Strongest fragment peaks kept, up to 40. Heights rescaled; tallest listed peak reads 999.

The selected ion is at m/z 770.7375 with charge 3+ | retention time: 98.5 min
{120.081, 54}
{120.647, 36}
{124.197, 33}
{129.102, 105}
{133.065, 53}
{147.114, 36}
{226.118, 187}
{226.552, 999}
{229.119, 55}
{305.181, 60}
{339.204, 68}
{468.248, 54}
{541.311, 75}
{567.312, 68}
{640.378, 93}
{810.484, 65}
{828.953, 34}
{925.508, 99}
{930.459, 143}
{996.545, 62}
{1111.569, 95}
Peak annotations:
y1 +K	147.114
y3 +SA	305.181
y5 +HV	541.311
y6 +V	640.378
y8 +GI	810.484
y9 +D	925.508
y10 +A	996.545
y11 +D	1111.569
a2	129.102
PQI internal	339.204
PQIE internal	468.248
PQIEV internal	567.312
immonium F	120.081
Proposed sequence: GVPQIEVTFDIDADGIVHVSAK (prob. 90%)
Modifications: none
Formula: C103H164N26O34
Error: +0.1 ppm
Explained intensity: 38%
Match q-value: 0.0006
Source protein: Chaperone protein DnaK (dnaK, A0ABX5QS20)
Organism: Fervidobacterium changbaicum
Order taken from the database: G1-I11, G15-I16, H18-V19, S20-A21

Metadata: The sample was taken from Fervidobacterium changbaicum. Experimental condition: strain: CBS-1; genome: CP026721. The proteins underwent trypsin digestion. These spectra were measured on Orbitrap Exploris 480.